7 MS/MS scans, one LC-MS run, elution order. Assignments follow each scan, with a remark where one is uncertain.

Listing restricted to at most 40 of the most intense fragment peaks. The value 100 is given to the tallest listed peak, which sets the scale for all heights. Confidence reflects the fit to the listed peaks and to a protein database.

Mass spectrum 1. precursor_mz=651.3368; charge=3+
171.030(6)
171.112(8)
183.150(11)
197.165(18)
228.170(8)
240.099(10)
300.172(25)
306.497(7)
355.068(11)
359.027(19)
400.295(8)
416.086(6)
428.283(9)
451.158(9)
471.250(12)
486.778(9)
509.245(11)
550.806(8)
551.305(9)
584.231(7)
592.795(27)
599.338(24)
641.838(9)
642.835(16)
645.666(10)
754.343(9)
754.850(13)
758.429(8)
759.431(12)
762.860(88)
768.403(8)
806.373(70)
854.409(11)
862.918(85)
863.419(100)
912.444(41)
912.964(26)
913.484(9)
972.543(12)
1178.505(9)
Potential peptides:
1) KVLSPQDQDVQDNPRGR (high, 90%)
PTMs: none
Matched intensity: 68%
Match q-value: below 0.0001
Matched peaks:
228.17,b2
300.17,y5 2+
428.28,b4
471.25,y8 2+
584.23,PQDQD internal
592.80,y10 2+
599.34,y5
645.67,precursor-NH3 3+
754.34,y13-NH3 2+
754.85,y13-NH3 2+ isotope
762.86,y13 2+
806.37,y14 2+
854.41,y15-NH3 2+
862.92,y15 2+
863.42,y15 2+ isotope
912.44,y16 2+

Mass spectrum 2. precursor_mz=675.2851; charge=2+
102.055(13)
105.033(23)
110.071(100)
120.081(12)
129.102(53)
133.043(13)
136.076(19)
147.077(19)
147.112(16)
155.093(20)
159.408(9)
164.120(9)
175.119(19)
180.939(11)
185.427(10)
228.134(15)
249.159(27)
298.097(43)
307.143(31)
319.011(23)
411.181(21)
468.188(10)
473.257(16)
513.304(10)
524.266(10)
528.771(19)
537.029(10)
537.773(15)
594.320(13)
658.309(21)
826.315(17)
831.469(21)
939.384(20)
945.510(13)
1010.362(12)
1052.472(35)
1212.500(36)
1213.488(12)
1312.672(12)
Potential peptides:
1) HC[Carbamidomethyl]LLTC[Carbamidomethyl]EEC[Carbamidomethyl]K (very high, 99%)
PTMs: carbamidomethylation on C2, carbamidomethylation on C6 and carbamidomethylation on C9
Matched intensity: 50%
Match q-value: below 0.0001
Matched peaks:
102.06,imm E
110.07,imm H
129.10,y1-H2O
133.04,imm C(cam)
147.11,y1
298.10,b2
307.14,y2
411.18,b3
524.27,b4
826.32,y6
939.38,y7
1052.47,y8
1212.50,y9

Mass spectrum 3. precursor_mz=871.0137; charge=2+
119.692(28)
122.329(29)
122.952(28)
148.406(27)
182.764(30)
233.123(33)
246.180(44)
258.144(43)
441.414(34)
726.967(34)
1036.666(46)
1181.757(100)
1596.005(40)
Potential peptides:
1) SVASSQPAKPTKVTLVK (low, 60%)
Matched peaks:
246.18,y2
258.14,b3
1181.76,y11

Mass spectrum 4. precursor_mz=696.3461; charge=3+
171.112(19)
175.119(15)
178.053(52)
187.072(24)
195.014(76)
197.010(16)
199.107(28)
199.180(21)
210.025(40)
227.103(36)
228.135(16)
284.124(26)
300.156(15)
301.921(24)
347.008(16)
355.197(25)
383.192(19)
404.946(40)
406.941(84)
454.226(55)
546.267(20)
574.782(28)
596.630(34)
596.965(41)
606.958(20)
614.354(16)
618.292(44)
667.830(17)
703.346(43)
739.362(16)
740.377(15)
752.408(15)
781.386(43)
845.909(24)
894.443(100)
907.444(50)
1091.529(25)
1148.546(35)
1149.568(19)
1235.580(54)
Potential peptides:
1) ADLPEGVAVSGPSPAEFC[Carbamidomethyl]RK (very high, 99%)
PTMs: carbamidomethylation on C18
Matched intensity: 62%
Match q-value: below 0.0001
Matched peaks:
171.11,VA internal
187.07,b2
199.11,PE-CO internal
227.10,PE internal
228.14,GVA internal
284.12,PEG internal
300.16,b3
383.19,PEGV internal
454.23,y7 2+
546.27,y9 2+
574.78,y10 2+
596.63,y17 3+
596.97,y17 3+ isotope
618.29,y11 2+
667.83,y12 2+
703.35,y13 2+
739.36,y5
781.39,y15 2+
845.91,y16 2+
894.44,y17 2+
907.44,y7
1091.53,y9
1148.55,y10
1235.58,y11

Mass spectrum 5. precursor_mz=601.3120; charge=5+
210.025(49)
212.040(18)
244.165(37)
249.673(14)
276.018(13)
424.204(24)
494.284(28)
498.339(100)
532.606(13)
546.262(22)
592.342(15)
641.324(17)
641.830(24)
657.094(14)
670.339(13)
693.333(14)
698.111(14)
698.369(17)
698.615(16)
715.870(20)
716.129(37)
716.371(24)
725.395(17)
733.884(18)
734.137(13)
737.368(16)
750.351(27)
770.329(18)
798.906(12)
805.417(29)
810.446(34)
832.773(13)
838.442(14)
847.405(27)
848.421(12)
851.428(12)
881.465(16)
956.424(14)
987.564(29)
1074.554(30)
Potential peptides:
1) AAAFEQLQKWKEVAQDC[Carbamidomethyl]TKAVELNPK (low, 60%)
Matched peaks:
244.17,y2
693.33,y12-NH3 2+
715.87,b12 2+
716.37,b12 2+ isotope
737.37,y13 2+
838.44,y21 3+
851.43,y15 2+
881.47,y22 3+

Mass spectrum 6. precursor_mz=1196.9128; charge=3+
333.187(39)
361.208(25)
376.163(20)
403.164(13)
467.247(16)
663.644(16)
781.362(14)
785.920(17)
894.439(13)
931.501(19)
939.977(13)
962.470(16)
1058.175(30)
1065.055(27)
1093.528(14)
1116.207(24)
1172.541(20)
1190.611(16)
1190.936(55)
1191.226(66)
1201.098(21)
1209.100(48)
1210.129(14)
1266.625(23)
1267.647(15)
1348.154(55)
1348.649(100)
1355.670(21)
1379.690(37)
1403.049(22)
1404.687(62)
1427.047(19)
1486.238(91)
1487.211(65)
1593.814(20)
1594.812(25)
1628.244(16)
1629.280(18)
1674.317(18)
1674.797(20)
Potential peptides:
1) EIC[Carbamidomethyl]SKYIYDQC[Carbamidomethyl]PAVAGYGPIEQLPDYNRIR (high, 90%)
PTMs: carbamidomethylation on C3 and carbamidomethylation on C11
Matched intensity: 55%
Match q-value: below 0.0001
Matched peaks:
361.21,y5 2+
376.16,C[Carbamidomethyl]SK internal
403.16,b3
467.25,y7 2+
781.36,b6
785.92,y13 2+
894.44,b7
1065.06,y19 2+
1116.21,y28 3+
1172.54,b9
1191.23,precursor-NH3 3+
1209.10,y21 2+
1266.63,y22 2+
1348.15,y23 2+
1348.65,y23 2+ isotope
1404.69,y24 2+
1486.24,y25 2+
1593.81,y27 2+

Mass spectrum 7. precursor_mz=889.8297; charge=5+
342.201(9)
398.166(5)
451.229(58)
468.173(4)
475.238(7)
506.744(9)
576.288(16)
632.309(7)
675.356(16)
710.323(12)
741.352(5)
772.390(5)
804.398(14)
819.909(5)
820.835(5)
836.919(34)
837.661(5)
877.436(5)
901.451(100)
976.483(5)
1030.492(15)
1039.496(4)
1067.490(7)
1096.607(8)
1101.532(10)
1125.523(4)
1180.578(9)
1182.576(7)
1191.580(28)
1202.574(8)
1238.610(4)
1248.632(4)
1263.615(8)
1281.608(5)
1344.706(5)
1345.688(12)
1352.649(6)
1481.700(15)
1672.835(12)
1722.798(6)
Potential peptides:
1) VIESGPDQLNDNEYTKFIPPNYHTPPYLTAEPEVTYHR (high, 90%)
PTMs: none
Matched intensity: 71%
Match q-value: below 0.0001
Matched peaks:
342.20,b3
398.17,GPDQ internal
451.23,y7 2+
475.24,y3
506.74,y8-H2O 2+
576.29,y4
675.36,y5
710.32,PPNYHT internal
804.40,y6
836.92,y14 2+
901.45,y7
1030.49,y8
1101.53,y9
1182.58,y20-H2O 2+
1191.58,y20 2+
1202.57,y10
1672.84,y14

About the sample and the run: Organisms in this study: Homo sapiens and Mus musculus. Peptides were produced with trypsin as the protease. Run on Q Exactive.